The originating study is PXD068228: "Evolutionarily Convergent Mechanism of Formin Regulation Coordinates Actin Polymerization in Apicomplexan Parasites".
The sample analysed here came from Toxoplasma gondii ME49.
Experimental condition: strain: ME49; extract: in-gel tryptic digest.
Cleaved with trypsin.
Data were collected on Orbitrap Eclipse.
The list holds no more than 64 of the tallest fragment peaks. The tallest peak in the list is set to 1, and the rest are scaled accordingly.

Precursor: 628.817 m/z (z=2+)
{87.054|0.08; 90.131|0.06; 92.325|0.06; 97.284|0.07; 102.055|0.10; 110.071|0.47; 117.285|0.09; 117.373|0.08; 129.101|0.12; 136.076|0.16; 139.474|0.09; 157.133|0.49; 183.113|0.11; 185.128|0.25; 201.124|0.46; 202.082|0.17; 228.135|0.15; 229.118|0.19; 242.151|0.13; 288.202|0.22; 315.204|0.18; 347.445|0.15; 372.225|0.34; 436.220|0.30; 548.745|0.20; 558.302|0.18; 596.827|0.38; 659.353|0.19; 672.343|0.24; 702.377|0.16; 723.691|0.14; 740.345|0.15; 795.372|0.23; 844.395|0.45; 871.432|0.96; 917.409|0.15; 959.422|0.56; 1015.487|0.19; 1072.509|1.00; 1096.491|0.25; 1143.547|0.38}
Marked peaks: 1072.509 = y(11) | 871.432 = y(8) | 157.133 = a(2) | 201.124 = y(2)-17 | 1143.547 = y(12) | 372.225 = y(4) | 436.220 = y(8)^2 | 185.128 = b(2) | 659.353 = y(6) | 1015.487 = y(10) | 558.302 = y(5) | 315.204 = y(3) | 202.082 = internal-GGS | 242.151 = b(3) | 129.101 = y(1)-18
Putative IDs:
#1 LAGGSPDTWGPAK (very strong)
PTMs: none; Calculated monoisotopic mass: 1255.6197 Da; Intensity explained: 52%; Bond coverage: 8 of 12; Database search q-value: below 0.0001; Protein: AP2 domain transcription factor AP2VIII-2 (AP2VIII2, S8GJZ9); Position in protein: 1002-1014